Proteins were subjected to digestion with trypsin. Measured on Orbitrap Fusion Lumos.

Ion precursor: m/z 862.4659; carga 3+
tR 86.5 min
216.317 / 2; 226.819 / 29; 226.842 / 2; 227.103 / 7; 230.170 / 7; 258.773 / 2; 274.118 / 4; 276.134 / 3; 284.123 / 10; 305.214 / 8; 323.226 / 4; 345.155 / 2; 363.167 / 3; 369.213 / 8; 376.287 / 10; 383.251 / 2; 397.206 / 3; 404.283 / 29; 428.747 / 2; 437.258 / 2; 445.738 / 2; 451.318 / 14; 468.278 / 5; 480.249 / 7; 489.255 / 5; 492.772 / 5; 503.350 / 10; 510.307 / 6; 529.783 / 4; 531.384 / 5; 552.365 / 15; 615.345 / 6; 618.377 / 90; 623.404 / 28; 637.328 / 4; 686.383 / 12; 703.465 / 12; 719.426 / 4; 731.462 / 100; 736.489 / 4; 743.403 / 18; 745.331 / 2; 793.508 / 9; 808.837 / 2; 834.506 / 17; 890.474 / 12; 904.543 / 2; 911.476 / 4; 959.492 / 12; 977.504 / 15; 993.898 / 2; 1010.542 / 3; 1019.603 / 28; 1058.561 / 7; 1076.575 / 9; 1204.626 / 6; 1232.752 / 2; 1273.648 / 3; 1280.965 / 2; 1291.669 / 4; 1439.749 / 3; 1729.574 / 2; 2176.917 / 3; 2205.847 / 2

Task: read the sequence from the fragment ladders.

Precursor (3+) at m/z 862.4659: neutral mass 2584.376 Da.

Series: y; read from: C-terminus; start: water plus a proton (19.018):
y1 451.318: +432.300 = K(+304.21)
y2 552.365: +101.047 = T
y3 623.404: +71.039 = A
y4 736.489: +113.085 = L/I
y5 793.508: +57.019 = G
y7 1019.603: +226.095 = a gap, perhaps E + P
From the last y ion to the whole peptide (MH+): 1565.78 = an open gap

The b series is read from the N-terminus and starts from a proton (1.007):
b1 468.278: +467.271 = Y with the terminal +304.21
b2 615.345: +147.067 = F
b3 686.383: +71.038 = A
b4 743.403: +57.020 = G
b5 890.474: +147.071 = F
b6 977.504: +87.030 = S
b7 1076.575: +99.071 = V
b8 1204.626: +128.051 = Q
b9 1291.669: +87.043 = S

The complement of y 1019.603 lies 275.12 from b 1291.669: a gap, perhaps F + Q

These steps get as far as (tmtpro)-YFAGFSVQS<275.12><226.095>GLATK(tmtpro), leaving the gaps open. I and L are not distinguished.

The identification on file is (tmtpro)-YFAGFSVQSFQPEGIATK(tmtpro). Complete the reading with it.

275.12: FQ, 275.127 by calculation
226.095: PE, 226.095 by calculation
Total: 2584.382 Da calculated, 2584.376 Da from the precursor.

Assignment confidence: very high
Ions assigned: 451.318: y1, 552.365: y2, 623.404: y3, 736.489: y4, 793.508: y5, 1019.603: y7, 510.307: y7(2+), 468.278: b1, 615.345: b2, 686.383: b3, 743.403: b4, 890.474: b5, 977.504: b6, 1076.575: b7, 1204.626: b8, 1291.669: b9, 904.543: y6-H2O, 959.492: b6-H2O, 1058.561: b7-H2O, 1273.648: b9-H2O, 276.134: internal FAG, 284.123: internal PEG, 345.155: internal QSF-H2O, 363.167: internal QSF, 397.206: internal PEGI, 305.214: tag ion